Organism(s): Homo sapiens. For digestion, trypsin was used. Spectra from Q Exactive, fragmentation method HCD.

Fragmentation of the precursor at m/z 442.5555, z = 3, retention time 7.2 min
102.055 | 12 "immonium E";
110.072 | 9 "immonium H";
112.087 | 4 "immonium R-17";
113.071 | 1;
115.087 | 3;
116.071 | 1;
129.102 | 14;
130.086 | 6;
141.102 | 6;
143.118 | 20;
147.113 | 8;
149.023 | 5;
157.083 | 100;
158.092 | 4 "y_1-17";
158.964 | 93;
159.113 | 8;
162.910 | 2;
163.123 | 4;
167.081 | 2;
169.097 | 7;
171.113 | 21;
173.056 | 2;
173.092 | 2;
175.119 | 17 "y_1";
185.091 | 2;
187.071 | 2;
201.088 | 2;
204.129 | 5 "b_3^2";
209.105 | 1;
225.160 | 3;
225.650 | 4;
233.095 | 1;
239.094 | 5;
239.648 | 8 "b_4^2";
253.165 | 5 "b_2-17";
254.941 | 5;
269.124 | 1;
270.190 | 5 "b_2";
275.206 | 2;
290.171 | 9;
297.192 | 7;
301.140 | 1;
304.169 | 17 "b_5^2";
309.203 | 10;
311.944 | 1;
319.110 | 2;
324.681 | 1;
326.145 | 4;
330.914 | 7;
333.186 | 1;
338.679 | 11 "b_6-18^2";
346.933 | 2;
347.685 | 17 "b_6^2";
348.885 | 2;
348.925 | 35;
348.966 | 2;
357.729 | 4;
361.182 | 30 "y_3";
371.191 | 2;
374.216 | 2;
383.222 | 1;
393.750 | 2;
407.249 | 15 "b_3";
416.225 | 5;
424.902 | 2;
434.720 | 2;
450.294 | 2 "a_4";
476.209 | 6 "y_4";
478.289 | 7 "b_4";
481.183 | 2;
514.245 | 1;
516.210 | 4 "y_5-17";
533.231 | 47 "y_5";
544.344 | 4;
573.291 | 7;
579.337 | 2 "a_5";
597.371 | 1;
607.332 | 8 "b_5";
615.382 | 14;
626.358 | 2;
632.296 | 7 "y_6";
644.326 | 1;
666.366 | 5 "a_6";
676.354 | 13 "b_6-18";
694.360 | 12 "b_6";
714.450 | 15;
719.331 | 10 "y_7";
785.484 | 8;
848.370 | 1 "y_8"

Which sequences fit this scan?
LRHAESVGDGER
Posterior probability: 99%
Competing matches: none found

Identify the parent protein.
Alpha-2-macroglobulin receptor-associated protein (LRPAP1, P30533), residues 305 to 316.

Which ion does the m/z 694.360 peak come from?
m/z 694.360, ion b_6, the first 6 residues (LRHAES), charge 1+.

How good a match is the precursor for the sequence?
The calculated m/z equals 442.5567; accordingly, the error equals -2.8 ppm.